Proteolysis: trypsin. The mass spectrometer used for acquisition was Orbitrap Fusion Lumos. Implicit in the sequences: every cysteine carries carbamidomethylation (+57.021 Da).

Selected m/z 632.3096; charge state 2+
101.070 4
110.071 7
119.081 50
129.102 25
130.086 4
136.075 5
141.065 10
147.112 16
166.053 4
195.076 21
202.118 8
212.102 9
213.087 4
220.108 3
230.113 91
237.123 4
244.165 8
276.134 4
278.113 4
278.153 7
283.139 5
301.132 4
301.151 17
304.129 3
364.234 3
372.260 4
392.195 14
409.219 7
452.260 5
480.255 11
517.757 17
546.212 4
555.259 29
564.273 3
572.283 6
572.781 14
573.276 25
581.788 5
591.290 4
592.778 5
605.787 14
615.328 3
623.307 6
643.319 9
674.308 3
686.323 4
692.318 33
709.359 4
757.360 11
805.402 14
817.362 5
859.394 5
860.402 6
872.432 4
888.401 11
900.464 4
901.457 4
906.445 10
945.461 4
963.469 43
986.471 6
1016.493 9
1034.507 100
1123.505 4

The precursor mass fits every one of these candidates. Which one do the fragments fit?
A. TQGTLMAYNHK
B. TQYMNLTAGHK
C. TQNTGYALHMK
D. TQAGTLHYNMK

(D)

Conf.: confident, 99%
What each peak is: 101.070 imm(Q) | 110.071 imm(H) | 129.102 y1-H2O | 130.086 y1-NH3 | 136.075 imm(Y) | 147.112 y1 | 202.118 a2 | 212.102 b2-H2O | 213.087 b2-NH3 | 230.113 b2 | 278.113 internal YN | 278.153 y2 | 283.139 b3-H2O | 301.132 internal HY | 301.151 b3 | 392.195 y3 | 409.219 internal GTLH | 517.757 y9^2 | 546.212 internal HYNM | 555.259 y4 | 572.781 y10-H2O^2 | 573.276 y10-NH3^2 | 581.788 y10^2 | 623.307 parent-H2O^2 | 692.318 y5 | 709.359 b7 | 805.402 y6 | 872.432 b8 | 906.445 y7 | 945.461 y8-H2O | 963.469 y8 | 986.471 b9 | 1016.493 y9-H2O | 1034.507 y9